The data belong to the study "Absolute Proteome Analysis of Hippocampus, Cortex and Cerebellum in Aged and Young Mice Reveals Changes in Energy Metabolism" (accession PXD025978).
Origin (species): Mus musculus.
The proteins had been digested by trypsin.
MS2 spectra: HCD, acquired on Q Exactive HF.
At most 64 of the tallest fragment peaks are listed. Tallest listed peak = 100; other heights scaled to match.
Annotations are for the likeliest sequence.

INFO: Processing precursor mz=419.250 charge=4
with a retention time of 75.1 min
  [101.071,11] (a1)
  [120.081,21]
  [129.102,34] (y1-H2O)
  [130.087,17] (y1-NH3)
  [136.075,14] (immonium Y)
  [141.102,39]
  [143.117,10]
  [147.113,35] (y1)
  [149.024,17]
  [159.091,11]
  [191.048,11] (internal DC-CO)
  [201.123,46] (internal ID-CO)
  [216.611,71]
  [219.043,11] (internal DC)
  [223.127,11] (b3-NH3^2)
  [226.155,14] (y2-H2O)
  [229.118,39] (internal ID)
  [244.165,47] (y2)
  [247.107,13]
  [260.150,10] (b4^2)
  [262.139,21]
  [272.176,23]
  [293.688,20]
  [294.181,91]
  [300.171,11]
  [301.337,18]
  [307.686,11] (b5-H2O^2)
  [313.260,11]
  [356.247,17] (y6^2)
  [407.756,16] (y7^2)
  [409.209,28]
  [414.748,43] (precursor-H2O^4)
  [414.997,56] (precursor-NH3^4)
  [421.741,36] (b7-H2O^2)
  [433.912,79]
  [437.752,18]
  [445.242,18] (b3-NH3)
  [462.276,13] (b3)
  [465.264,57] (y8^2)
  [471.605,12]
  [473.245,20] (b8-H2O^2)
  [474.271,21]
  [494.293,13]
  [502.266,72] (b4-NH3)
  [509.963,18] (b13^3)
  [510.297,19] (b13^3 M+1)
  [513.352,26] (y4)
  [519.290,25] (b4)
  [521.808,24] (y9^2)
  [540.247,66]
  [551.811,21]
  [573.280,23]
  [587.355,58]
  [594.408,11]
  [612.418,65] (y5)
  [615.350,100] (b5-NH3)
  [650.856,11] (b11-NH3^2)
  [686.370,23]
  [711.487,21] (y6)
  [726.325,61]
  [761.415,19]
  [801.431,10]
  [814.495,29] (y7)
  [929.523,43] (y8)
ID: QYK[Trimethyl]GIIDCVVRIPK, probability 85%
Modifications: trimethylation on K3 | Share of listed intensity explained: 55% | Bonds covered: 10 of 13 | Precursor neutral mass: 1672.971 Da | Residues the ladder does not order: Q1-K3, R11-I12